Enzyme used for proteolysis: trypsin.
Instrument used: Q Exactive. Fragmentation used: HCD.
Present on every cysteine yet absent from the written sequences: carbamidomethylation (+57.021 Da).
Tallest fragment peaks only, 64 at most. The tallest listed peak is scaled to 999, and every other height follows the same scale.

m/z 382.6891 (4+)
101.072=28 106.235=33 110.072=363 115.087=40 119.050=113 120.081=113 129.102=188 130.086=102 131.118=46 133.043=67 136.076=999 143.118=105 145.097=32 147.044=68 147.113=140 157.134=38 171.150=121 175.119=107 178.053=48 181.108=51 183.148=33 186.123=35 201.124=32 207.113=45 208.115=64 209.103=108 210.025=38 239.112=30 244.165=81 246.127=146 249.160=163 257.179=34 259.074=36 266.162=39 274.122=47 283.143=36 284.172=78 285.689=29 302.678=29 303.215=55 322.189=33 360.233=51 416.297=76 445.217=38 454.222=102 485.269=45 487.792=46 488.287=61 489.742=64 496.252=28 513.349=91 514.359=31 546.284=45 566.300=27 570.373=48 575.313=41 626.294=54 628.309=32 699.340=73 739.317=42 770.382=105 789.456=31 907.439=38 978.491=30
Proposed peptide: YLCLAHAADQTHK [firm, 99%]
Mods: only the fixed ones
Calculated monoisotopic mass: 1526.7300 Da
Precursor mass error: -1.8 ppm
Share of listed intensity explained: 61%
Precursor neutral mass: 1526.727 Da
Stretches of unproven order: Y1-L2, D9-T11
Labelled peaks:
* 101.072 = Q immonium
* 110.072 = H immonium
* 129.102 = y1-H2O
* 130.086 = y1-NH3
* 133.043 = C(cam) immonium
* 136.076 = Y immonium
* 147.113 = y1
* 181.108 = internal AH-CO
* 209.103 = internal AH
* 239.112 = internal TH
* 246.127 = internal LC-CO
* 249.160 = a2
* 266.162 = y2-H2O
* 274.122 = internal LC
* 284.172 = y2
* 322.189 = internal LAH
* 445.217 = y8-H2O^2
* 454.222 = y8^2
* 489.742 = y9^2
* 496.252 = y4-NH3
* 546.284 = y10^2
* 626.294 = y11^2
* 628.309 = y5
* 699.340 = y6
* 770.382 = y7
* 907.439 = y8
* 978.491 = y9